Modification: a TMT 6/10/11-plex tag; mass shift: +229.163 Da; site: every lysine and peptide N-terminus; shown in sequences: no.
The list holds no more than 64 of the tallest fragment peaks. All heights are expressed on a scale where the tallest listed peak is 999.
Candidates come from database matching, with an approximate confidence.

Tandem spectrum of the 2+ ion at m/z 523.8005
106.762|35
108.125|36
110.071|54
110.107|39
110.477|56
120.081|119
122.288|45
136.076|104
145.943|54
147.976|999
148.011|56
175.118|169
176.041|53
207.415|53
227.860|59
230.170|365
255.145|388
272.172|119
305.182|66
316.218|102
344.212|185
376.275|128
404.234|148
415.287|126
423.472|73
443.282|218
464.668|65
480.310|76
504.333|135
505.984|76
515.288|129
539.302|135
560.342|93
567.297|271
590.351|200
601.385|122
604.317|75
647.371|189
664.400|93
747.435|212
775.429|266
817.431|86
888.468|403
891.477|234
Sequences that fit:
1. NVFGQPR, 98%
PTMs: only the fixed ones
Chemical formula: C44[13C]4H76N13[15N]O12
Monoisotopic mass: 1045.5872 Da
Precursor error: -0.7 ppm
Share of listed intensity explained: 43%
Bonds covered: 6 of 6
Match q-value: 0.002
Assignments:
immonium F: 120.081
y1: 175.118
tag ion: 230.170
y2-17: 255.145
y2: 272.172
a1: 316.218
b1: 344.212
a2: 415.287
b2: 443.282
p-17(2+): 515.288
b3: 590.351
y5: 604.317
b4: 647.371
a5: 747.435
b5: 775.429

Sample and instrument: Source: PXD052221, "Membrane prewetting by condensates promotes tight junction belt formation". Derived from Canis lupus familiaris. Sample details: strain: MDCK-II. Enzyme used for proteolysis: trypsin. Instrument | Orbitrap Fusion Lumos.